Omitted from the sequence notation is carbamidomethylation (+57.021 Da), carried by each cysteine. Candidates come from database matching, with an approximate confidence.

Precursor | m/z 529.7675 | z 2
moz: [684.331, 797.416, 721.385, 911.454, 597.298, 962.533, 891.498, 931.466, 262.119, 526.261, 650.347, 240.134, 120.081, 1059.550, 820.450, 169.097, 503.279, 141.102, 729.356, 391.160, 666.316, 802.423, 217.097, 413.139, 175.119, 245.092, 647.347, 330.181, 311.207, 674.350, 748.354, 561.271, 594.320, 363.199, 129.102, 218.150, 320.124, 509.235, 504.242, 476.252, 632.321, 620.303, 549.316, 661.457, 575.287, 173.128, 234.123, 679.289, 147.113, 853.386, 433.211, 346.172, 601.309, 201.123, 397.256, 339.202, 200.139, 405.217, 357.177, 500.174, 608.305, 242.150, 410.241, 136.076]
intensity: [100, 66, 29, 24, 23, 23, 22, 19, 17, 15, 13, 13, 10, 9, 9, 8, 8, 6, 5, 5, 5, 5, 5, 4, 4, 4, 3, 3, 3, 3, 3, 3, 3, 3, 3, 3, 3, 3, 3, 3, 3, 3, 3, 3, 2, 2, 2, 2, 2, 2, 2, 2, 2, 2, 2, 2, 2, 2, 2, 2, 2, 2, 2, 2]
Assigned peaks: imm(F) = 120.081, imm(Y) = 136.076, int(IS-CO) = 173.128, y1 = 175.119, int(IS) = 201.123, a2 = 234.123, b2-NH3 = 245.092, b2 = 262.119, y3-NH3 = 346.172, y3 = 363.199, y4-NH3 = 509.235, y4 = 526.261, y5 = 597.298, y6-H2O = 666.316, y6 = 684.331, y7 = 797.416, y8 = 911.454
Peptide candidates:
* FNISAYTSR: very high, 99%
Mods: none
Theoretical neutral mass: 1057.5193 Da
Mass error: +1.1 ppm
Backbone bonds with an ion: 7 of 8
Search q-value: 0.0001
Protein match: Eukaryotic translation initiation factor 3 subunit F (CHLRE_16g654500v5, A0A2K3CT30)
Location: 133-141
Species: Chlamydomonas reinhardtii
Measured neutral mass: 1057.520 Da
Probable co-eluting peptide: PAAVAFGDIAK, 2+, precursor 530.30. Ions: y1 = 147.113, b2 = 169.097, y2 = 218.150, b3 = 240.134, b4 = 339.202, b5 = 410.241, y5 = 503.279, y6 = 650.347, y7 = 721.385, b8 = 729.356, y9 = 891.498, y10 = 962.533

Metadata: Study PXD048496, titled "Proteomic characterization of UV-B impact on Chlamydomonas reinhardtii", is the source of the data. The sample was sourced from Chlamydomonas reinhardtii. Recorded for this sample: material: cells, membrane-enriched pellet; treatment: control (UV-B blocked); time: 16 h; medium: High Salt Medium. Enzymatic digestion was performed using trypsin. MS instrument: Q Exactive HF.